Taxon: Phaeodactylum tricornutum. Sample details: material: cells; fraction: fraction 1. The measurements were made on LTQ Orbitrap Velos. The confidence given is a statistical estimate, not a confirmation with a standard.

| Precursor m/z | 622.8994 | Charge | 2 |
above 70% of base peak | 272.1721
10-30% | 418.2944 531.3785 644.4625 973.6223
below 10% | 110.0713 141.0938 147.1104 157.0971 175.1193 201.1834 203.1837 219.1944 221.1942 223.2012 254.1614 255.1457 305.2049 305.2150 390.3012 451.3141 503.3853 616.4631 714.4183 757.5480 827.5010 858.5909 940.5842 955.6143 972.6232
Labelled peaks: 175.12 [y1] | 272.17 [y2] | 714.42 [y6] | 827.50 [y7] | 418.29 [b1] | 531.38 [b2] | 644.46 [b3] | 757.55 [b4] | 858.59 [b5] | 973.62 [b6] | 254.16 [y2-H2O] | 255.15 [y2-NH3] | 955.61 [b6-H2O] | 390.30 [a1] | 503.39 [a2] | 616.46 [a3] | 305.22 [whole tag]
Sequence: [iTRAQ8plex]-LLIITDPR, probability 99%
Mods: an iTRAQ 8-plex tag on the N-terminus
Precursor mass error: +2.9 ppm
Cleavages seen: 7 of 7